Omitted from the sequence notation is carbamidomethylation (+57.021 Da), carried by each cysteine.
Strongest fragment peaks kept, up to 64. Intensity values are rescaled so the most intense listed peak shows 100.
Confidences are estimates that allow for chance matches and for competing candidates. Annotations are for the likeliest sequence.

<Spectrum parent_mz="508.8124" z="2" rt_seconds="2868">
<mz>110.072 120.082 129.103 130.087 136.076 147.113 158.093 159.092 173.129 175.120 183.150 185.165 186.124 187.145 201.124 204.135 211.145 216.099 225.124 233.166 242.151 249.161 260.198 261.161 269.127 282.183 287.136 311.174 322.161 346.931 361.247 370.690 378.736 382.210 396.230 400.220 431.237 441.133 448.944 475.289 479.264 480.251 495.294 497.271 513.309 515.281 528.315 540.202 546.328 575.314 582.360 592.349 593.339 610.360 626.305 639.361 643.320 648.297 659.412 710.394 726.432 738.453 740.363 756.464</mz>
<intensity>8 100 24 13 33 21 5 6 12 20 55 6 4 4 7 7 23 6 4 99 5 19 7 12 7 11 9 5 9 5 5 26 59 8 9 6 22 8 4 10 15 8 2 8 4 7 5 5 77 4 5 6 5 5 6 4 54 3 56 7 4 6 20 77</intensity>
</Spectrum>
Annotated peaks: immonium F at 120.082 | a2 at 233.166 | y5 at 546.328 | y7 at 756.464 | y7²⁺ at 378.736 | y6 at 659.412 | int(LP-CO) at 183.150 | y1-H2O at 129.103 | int(LP) at 211.145 | y1 at 147.113 | y1-NH3 at 130.087 | b2 at 261.161 | int(PLA) at 282.183 | y4 at 475.289 | int(ANT) at 287.136 | int(PLANT) at 497.271 | y2 at 260.198 | int(ANT-H2O) at 269.127 | y7-H2O at 738.453 | int(NT) at 216.099 | int(LANT) at 400.220 | y3 at 361.247 | int(PLANTL) at 610.360 | y5-H2O at 528.315
Sequence: FLPLANTLK (almost certain, 99%)
Mods: none
Molecular formula: C49H81N11O12
Calculated mass: 1015.6066 Da
Matched intensity: 64%
Cleavages seen: 7 of 8
Measured neutral mass: 1015.610 Da
Residues whose order the peaks leave open: F1-L2

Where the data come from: Organism of origin: Homo sapiens. Spectra were acquired by HCD fragmentation.